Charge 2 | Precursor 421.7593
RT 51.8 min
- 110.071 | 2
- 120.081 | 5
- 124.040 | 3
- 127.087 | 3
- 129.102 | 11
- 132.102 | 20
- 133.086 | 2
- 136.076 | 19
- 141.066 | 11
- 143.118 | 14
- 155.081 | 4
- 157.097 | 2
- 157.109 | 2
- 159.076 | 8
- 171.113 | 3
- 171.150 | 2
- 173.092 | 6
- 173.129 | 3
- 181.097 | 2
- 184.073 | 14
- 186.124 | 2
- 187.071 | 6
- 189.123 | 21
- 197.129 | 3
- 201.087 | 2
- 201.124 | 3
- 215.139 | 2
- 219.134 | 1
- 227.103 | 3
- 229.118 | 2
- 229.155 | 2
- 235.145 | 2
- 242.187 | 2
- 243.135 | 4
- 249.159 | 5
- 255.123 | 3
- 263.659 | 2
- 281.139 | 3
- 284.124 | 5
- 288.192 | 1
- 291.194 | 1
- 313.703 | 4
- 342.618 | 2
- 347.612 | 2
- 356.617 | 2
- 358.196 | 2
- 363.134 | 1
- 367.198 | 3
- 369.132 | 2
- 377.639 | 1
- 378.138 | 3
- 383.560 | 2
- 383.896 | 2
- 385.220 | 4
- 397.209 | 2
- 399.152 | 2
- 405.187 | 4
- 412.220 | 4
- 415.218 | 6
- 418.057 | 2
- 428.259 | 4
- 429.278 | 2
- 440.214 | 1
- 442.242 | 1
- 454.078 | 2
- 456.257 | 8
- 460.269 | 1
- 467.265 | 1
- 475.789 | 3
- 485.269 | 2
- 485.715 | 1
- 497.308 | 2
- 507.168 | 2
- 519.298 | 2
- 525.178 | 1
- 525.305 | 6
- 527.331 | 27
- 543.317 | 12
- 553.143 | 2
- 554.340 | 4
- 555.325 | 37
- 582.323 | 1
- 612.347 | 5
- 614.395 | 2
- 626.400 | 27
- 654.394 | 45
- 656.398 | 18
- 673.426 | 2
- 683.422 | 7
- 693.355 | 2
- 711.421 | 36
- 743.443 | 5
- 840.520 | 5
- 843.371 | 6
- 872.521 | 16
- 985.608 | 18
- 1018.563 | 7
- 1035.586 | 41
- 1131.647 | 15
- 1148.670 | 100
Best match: VERAVVGL
Estimated confidence: high
Close rivals: none
Precursor error: +2.2 ppm | Intensity explained: 34% | Bonds covered: 7 of 7 | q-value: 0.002 | Protein: Golgi-specific brefeldin A-resistance guanine nucleotide exchange factor 1 (GBF1, Q92538) | Species: Homo sapiens | Neutral mass: 841.504 Da | Order not fixed by the main ion series: none
Explained peaks: {"y1": 132.10, "y2-H2O": 171.11, "y2": 189.12, "a2": 201.12, "b2": 229.12, "y3": 288.19, "b3": 385.22, "a4": 428.26, "b4": 456.26, "a5": 527.33, "b5": 555.33, "y6": 614.40, "a6": 626.40, "b6": 654.39, "a7": 683.42, "b7": 711.42, "y7": 743.44}

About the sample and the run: Sample: Homo sapiens. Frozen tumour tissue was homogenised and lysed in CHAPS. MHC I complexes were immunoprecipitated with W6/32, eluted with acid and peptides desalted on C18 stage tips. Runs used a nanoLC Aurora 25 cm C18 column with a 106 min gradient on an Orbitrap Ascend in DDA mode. Sample details: material: primary tumor tissue (large intestine); clinical group: colorectal adenocarcinoma; extract: HLA class I peptides (W6/32 immunoprecipitation). Which protease was used? None; the peptides were measured undigested. Tandem mass spectra were obtained on Orbitrap Ascend.